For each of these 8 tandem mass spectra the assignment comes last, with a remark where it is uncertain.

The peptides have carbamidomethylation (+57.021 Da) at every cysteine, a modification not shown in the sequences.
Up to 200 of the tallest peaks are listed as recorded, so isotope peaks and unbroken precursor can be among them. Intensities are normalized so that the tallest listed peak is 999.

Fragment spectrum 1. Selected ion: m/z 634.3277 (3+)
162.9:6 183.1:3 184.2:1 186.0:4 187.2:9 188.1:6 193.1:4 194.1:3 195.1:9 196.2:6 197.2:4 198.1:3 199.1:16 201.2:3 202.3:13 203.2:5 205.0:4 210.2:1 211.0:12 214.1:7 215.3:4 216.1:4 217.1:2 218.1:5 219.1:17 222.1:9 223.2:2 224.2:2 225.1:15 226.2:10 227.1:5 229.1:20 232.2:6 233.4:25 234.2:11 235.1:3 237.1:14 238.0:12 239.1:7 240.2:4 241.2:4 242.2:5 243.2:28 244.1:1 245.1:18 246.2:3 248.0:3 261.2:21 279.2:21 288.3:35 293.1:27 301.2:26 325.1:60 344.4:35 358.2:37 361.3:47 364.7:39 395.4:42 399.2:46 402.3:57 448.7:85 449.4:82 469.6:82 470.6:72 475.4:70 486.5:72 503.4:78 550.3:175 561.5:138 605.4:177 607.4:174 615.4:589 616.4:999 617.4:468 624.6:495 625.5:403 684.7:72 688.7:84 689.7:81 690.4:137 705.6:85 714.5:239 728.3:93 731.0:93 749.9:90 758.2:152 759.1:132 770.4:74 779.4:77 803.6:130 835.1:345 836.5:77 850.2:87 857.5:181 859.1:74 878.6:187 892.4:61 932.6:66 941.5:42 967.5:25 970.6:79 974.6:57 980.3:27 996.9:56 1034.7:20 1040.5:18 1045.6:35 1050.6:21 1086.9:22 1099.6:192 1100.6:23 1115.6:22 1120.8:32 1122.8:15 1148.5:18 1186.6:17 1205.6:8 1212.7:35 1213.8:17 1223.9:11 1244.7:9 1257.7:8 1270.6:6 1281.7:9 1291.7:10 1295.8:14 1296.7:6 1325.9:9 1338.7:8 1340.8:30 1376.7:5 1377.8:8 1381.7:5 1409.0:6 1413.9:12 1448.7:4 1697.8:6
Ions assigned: -
Sequences that fit: no reliable match

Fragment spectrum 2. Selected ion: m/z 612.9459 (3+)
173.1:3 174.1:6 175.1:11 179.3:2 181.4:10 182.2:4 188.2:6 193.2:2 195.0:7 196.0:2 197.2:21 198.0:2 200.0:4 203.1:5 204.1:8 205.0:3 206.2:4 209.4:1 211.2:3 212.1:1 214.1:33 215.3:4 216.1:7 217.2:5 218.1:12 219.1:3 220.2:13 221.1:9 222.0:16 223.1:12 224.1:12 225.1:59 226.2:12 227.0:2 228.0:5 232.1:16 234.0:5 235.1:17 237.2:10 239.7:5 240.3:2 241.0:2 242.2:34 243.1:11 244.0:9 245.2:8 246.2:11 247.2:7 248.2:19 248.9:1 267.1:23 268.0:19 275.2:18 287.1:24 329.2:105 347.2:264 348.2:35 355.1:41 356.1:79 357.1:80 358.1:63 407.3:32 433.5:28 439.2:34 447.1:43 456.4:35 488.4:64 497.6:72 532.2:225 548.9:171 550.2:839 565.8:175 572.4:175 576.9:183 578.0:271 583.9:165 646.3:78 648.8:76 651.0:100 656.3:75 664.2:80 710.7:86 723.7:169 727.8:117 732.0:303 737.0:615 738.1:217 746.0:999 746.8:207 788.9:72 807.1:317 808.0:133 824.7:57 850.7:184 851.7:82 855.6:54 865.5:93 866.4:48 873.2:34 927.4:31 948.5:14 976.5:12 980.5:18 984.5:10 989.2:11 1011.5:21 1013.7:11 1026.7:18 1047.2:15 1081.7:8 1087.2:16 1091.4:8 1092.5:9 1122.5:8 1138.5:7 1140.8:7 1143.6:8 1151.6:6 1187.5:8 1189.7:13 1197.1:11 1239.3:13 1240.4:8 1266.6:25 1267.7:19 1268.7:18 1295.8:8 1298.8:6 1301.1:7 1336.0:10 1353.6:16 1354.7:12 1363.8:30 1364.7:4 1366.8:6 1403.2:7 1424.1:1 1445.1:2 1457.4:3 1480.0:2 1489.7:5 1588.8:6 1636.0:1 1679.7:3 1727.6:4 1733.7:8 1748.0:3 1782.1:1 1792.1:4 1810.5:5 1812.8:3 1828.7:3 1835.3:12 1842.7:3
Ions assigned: 347.2 = y4, 456.4 = y9^2, 578.0 = y11^2, 664.2 = y13^2, 727.8 = y14^2, 807.1 = y16^2, 850.7 = y17^2, 225.1 = b2, 648.8 = b12^2, 746.0 = b14^2, 548.9 = b16^3, 329.2 = y4-H2O, 737.0 = b14-H2O^2, 197.2 = a2
Sequences that fit:
1) HSASQDGQDTIRGHPGSS 0.99
Molecular formula: C72H113N27O30
Calculated monoisotopic mass: 1835.8147 Da
Backbone bonds with an ion: 9 of 17

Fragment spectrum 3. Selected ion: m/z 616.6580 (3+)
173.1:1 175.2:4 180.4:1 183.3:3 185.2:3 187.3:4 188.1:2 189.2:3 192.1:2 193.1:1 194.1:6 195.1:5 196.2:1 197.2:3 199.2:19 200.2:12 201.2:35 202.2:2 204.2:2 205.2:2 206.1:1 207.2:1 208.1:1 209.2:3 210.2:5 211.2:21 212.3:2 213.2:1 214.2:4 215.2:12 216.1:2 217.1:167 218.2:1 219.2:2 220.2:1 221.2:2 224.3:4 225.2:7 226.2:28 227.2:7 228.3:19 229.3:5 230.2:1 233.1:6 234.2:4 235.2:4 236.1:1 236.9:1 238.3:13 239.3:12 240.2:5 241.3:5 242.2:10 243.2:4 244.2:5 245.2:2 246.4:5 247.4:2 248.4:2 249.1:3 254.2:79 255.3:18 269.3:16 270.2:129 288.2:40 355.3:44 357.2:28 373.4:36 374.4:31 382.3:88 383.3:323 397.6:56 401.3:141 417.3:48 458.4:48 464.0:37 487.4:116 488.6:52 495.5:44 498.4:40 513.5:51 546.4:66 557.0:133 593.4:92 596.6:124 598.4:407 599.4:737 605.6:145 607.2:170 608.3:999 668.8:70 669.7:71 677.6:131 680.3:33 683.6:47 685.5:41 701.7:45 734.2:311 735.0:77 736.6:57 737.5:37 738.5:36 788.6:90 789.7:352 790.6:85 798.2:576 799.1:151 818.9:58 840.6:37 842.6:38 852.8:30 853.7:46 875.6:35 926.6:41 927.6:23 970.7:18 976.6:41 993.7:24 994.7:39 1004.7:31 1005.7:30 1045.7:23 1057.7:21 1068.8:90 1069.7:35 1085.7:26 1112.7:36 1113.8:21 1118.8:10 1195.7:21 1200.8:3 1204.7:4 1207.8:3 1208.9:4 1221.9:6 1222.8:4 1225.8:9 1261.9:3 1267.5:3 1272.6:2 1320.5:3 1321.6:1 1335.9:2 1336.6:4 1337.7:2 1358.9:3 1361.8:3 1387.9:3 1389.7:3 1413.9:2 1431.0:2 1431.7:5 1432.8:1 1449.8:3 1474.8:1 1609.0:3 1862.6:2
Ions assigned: 546.4 = y5, 464.0 = y8^2, 513.5 = y9^2, 1112.7 = y10, 557.0 = y10^2, 677.6 = y12^2, 734.2 = y13^2, 798.2 = y14^2, 254.2 = b2, 382.3 = b3, 736.6 = b6, 680.3 = b12^2, 357.2 = y3-NH3, 226.2 = a2, 1113.8 = y10 M+1
Sequences that fit:
1) (+26)-VQQLQISVDQHGDNLK 0.85
2) something unlisted 0.15
Calculated monoisotopic mass: 1846.9537 Da
Backbone bonds with an ion: 8 of 15

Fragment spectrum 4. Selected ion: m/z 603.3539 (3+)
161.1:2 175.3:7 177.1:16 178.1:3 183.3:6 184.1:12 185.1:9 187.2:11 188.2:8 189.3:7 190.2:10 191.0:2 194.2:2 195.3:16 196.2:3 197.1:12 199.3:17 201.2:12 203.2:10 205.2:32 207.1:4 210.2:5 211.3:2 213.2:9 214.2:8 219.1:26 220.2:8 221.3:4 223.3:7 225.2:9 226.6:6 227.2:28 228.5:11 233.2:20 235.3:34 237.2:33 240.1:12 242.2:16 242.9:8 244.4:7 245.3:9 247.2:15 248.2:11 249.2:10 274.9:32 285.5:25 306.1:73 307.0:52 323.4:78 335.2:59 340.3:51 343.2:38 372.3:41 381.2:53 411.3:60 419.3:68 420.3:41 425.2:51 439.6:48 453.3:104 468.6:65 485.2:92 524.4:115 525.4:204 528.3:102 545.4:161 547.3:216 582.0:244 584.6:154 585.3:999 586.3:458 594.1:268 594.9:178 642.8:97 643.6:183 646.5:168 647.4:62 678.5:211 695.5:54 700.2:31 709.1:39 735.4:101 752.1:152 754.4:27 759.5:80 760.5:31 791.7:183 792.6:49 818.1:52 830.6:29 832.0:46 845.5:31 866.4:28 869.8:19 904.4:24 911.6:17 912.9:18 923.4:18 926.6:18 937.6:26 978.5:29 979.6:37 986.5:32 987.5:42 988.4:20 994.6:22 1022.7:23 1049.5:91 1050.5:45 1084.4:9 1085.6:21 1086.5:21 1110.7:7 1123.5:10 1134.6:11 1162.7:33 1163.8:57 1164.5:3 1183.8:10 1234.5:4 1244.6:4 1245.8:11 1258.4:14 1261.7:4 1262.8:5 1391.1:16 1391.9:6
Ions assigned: 306.1 = y2, 419.3 = y3, 547.3 = y4, 646.5 = y5, 759.5 = y6, 830.6 = y7, 528.3 = y9^2, 585.3 = y11^2, 642.8 = y12^2, 791.7 = y15^2, 227.2 = b2, 340.3 = b3, 453.3 = b4, 524.4 = b5, 978.5 = b10, 1049.5 = b11, 525.4 = b11^2, 1162.7 = b12, 582.0 = b12^2, 695.5 = b14^2, 752.1 = b15^2, 678.5 = y13^2 or b7-H2O, 735.4 = y14^2 or b8-H2O, 647.4 = y5 M+1, 760.5 = y6 M+1, 1050.5 = b11 M+1
Sequences that fit:
1) LIILAN(deam)GGPQALVQIMR 0.95
Molecular formula: C81H142N22O22S
Calculated monoisotopic mass: 1807.0390 Da
Backbone bonds with an ion: 12 of 16

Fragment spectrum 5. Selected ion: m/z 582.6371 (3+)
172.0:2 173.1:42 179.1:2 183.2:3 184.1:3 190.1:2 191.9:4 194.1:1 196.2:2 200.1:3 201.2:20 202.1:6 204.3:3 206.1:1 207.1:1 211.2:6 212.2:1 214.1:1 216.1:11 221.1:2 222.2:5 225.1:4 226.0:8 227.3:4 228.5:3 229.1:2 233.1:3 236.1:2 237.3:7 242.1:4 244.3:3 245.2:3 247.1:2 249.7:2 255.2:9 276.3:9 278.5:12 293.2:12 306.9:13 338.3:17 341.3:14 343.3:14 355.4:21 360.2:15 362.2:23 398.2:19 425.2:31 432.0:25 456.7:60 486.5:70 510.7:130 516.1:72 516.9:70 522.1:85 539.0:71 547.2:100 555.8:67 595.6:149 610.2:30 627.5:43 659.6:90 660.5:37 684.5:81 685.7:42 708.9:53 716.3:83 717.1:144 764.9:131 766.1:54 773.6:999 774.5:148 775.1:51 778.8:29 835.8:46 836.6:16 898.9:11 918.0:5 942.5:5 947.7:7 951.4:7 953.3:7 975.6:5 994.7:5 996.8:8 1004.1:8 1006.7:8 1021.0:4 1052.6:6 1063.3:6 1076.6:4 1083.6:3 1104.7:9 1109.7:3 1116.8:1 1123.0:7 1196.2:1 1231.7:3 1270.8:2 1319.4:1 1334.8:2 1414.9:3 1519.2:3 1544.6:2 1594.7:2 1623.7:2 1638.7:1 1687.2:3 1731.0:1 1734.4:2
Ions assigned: 610.2 = y9^2, 659.6 = y10^2, 717.1 = y11^2, 773.6 = y12^2, 516.1 = y12^3, 595.6 = b10^2, 173.1 = a2
Sequences that fit:
1) (+26)-SSLNVHMRTHRPER 0.35
2) something unlisted 0.65

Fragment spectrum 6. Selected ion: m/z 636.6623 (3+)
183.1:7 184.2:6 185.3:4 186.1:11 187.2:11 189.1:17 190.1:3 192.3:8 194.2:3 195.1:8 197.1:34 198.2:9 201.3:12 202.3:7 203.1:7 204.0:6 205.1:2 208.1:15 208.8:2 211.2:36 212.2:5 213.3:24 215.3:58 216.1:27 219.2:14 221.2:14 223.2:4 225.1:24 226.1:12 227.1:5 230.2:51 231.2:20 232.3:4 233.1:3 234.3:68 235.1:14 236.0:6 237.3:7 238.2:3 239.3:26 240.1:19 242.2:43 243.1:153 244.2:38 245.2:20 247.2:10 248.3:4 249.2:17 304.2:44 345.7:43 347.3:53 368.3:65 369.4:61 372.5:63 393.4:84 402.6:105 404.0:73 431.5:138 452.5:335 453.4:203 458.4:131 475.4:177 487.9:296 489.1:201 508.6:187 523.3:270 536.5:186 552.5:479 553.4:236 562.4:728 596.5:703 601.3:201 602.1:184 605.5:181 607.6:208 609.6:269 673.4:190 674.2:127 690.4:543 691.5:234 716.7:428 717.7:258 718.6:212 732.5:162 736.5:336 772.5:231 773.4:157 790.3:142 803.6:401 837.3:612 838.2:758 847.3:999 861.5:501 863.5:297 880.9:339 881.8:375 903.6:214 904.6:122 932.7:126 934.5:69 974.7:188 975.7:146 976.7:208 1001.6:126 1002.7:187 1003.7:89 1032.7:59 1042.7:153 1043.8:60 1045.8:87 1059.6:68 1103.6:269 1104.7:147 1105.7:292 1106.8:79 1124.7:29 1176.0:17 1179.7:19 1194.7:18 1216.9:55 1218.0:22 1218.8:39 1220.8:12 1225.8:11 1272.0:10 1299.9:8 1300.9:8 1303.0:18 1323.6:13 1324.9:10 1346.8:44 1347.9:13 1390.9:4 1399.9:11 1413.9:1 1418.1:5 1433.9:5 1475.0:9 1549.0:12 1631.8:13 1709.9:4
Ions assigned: 562.4 = y4, 932.7 = y7, 1045.8 = y8, 523.3 = y8^2, 847.3 = y13^2, 215.3 = b2, 732.5 = b6, 863.5 = b7, 976.7 = b8, 609.6 = b10^2, 1346.8 = b11, 803.6 = b13^2, 881.8 = b14^2, 673.4 = y5-H2O, 197.1 = b2-H2O, 536.5 = b9-H2O^2, 1347.9 = b11 M+1
Sequences that fit:
1) ITT(fo)CVEMLIKEQMRK 0.30
2) (fo)-ITTCVEMLIKEQMRK 0.10
3) something unlisted 0.60
The doubt is over which residue is modified.

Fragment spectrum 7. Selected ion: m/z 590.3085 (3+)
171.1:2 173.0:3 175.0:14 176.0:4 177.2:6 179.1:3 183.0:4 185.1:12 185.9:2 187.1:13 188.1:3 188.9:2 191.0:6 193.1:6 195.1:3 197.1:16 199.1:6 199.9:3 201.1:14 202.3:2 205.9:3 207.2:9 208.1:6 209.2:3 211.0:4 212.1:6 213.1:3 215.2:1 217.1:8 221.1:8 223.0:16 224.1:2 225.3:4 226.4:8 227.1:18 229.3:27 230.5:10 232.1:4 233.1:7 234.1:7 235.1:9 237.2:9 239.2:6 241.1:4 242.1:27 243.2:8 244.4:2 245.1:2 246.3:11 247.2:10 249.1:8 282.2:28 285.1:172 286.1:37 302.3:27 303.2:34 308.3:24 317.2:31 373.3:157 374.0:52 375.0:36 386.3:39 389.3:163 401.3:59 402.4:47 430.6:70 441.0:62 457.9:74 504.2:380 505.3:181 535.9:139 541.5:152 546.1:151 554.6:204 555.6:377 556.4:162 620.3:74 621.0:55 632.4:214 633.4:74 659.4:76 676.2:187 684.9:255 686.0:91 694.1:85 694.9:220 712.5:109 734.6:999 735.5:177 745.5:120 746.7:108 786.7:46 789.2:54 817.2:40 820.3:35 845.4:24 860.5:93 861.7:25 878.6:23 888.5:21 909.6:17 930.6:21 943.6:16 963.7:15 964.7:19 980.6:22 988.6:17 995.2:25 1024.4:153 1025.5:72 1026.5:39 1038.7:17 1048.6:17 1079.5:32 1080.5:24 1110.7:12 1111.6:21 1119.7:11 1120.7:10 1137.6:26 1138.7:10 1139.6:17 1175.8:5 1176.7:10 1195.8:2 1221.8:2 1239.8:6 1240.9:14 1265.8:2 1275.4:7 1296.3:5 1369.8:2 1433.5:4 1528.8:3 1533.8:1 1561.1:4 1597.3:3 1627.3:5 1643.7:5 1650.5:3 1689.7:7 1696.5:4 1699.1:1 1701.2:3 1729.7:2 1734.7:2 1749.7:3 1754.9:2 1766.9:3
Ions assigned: 389.3 = y3, 504.2 = y4, 632.4 = y5, 745.5 = y6, 860.5 = y7, 555.6 = y9^2, 620.3 = y10^2, 684.9 = y11^2, 734.6 = y12^2, 302.3 = b2, 401.3 = b3, 659.4 = b5, 1024.4 = b8, 1137.6 = b9, 285.1 = b2-NH3, 373.3 = a3 or y6^2, 676.2 = y11-H2O^2 or y11-NH3^2, 861.7 = y7 M+1, 1025.5 = b8 M+1, 1138.7 = b9 M+1
Sequences that fit:
1) (+26)-FKVEESYDLKDTLR 0.85
2) something unlisted 0.15
Calculated monoisotopic mass: 1767.9043 Da
Backbone bonds with an ion: 9 of 13

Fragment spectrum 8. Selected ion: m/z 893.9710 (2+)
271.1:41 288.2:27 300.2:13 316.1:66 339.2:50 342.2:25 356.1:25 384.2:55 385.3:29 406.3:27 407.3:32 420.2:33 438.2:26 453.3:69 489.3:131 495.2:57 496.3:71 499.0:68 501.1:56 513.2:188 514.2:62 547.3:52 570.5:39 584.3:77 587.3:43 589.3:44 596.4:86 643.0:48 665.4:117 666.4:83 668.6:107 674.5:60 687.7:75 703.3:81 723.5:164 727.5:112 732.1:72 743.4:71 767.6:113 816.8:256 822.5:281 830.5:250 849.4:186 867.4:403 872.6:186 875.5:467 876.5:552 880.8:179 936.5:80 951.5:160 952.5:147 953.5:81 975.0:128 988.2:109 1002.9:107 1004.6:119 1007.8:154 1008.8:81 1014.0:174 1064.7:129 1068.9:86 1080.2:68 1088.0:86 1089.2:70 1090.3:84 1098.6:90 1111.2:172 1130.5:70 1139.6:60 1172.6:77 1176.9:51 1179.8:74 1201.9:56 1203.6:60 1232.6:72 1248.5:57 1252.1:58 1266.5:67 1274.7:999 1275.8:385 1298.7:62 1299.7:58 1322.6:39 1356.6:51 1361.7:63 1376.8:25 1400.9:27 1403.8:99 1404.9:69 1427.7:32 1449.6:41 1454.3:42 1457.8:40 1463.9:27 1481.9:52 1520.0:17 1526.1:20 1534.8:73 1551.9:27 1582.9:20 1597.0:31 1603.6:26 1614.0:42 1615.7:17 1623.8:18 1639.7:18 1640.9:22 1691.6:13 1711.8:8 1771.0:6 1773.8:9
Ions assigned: 288.2 = y2, 489.3 = y4, 822.5 = y7, 951.5 = y8, 1064.7 = y9, 589.3 = y10^2, 1274.7 = y11, 1403.8 = y12, 271.1 = b2, 384.2 = b3, 513.2 = b4, 723.5 = b6, 1298.7 = b11, 584.3 = y5-H2O, 1614.0 = y14-NH3, 495.2 = b4-H2O, 496.3 = b4-NH3, 1004.6 = b9-H2O, 1481.9 = b13-H2O, 514.2 = b4 M+1, 1275.8 = y11 M+1, 1299.7 = b11 M+1, 1404.9 = y12 M+1
Sequences that fit:
1) (ac)-NNLEPILEGYISNLR 0.85
2) something unlisted 0.15
Molecular formula: C79H127N21O26
Calculated monoisotopic mass: 1785.9261 Da
Backbone bonds with an ion: 9 of 14

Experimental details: The digesting enzyme was trypsin. These spectra were measured on LTQ Orbitrap Velos. The fragment scans are low resolution (about ±0.5 m/z).